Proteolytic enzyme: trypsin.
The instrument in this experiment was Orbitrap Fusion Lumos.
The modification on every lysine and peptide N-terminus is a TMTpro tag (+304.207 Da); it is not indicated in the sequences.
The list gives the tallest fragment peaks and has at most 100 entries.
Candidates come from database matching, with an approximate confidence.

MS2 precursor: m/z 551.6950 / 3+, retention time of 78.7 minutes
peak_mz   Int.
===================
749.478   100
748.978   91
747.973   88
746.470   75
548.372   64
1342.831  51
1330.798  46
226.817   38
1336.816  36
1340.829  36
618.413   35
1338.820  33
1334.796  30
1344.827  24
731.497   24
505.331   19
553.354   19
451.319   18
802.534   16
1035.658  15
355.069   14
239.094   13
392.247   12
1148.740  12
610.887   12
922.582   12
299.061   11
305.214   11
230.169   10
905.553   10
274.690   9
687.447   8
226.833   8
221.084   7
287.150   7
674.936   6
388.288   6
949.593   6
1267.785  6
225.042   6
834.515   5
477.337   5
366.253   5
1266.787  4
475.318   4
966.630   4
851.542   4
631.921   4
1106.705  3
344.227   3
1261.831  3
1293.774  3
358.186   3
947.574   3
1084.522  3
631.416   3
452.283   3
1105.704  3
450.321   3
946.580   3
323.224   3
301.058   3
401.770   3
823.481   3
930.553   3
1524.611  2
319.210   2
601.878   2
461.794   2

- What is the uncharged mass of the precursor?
  Multiplying (m/z − 1.00728) by 3 gives a neutral mass of 1652.063 Da.

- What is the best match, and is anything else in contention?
  SILLAFRPK
How sure: confident
Lower-ranked matches: none in contention

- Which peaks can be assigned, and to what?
  274.69 y2++; 305.21 whole tag; 344.23 y3-NH3++; 392.25 b1; 451.32 y1; 461.79 y5++; 477.34 a2; 505.33 b2; 548.37 y2; 553.35 b7++; 601.88 b8++; 618.41 b3; 631.42 y8++; 631.92 y8++ iso1; 687.45 y3-NH3; 731.50 b4; 802.53 b5; 834.52 y4-NH3; 851.54 y4; 905.55 y5-NH3; 922.58 y5; 949.59 b6; 1035.66 y6; 1105.70 b7; 1106.71 b7 iso1; 1148.74 y7; 1261.83 y8

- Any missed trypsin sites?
  No, none.